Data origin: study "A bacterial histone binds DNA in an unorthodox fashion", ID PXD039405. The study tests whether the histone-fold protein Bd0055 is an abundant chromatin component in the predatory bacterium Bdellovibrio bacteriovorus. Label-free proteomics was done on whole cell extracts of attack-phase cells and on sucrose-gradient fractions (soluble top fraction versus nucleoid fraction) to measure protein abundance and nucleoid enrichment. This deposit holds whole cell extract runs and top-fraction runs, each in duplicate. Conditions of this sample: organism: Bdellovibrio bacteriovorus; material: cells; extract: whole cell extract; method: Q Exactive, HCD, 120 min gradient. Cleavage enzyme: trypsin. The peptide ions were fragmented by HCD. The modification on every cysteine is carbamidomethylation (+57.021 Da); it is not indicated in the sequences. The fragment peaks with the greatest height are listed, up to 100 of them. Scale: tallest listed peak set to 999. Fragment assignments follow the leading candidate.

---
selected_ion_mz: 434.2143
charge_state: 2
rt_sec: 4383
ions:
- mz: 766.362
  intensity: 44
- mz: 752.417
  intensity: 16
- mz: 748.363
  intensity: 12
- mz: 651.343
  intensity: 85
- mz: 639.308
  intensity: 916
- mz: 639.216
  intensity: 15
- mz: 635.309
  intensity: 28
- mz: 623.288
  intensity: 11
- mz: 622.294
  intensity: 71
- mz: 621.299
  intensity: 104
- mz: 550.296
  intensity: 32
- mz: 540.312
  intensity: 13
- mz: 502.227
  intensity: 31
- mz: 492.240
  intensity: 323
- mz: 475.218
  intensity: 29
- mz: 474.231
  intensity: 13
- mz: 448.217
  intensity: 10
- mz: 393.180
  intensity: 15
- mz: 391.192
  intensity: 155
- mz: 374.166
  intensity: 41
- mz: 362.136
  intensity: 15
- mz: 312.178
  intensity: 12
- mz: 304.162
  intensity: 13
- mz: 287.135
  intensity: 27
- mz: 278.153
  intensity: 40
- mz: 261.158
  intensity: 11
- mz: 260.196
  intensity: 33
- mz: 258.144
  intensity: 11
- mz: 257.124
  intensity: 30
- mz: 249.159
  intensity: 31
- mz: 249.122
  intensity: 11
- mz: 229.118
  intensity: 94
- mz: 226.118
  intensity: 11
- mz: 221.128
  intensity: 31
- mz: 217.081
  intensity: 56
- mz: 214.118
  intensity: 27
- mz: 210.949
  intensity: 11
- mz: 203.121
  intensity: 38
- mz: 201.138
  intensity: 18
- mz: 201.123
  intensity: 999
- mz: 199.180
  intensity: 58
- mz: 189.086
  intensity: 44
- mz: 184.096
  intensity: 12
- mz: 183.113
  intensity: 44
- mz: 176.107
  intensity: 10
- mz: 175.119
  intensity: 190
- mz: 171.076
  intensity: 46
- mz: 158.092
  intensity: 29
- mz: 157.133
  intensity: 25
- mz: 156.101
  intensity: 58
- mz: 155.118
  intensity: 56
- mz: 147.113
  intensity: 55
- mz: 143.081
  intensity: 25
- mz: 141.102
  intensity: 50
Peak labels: 175.119 = y1 | 304.162 = y2 | 391.192 = y3 | 492.240 = y4 | 639.308 = y5 | 229.118 = b2 | 158.092 = y1-NH3 | 287.135 = y2-NH3 | 374.166 = y3-NH3 | 474.231 = y4-H2O | 475.218 = y4-NH3 | 621.299 = y5-H2O | 201.123 = a2 | 171.076 = int(TS-H2O) | 189.086 = int(TS) | 217.081 = int(SE) | 221.128 = int(FT-CO) | 249.122 = int(FT) | 261.158 = int(IF)
Ranking:
  DIFTSER	confident
Monoisotopic mass: 866.4134 Da; Error: +0.7 ppm; Cleavages seen: 5 of 6; From protein: Fused vitamin K epoxide reductase/thioredoxin (B9G79_08610, A0A1Z3N884); Position in protein: 164-170; Precursor neutral mass: 866.414 Da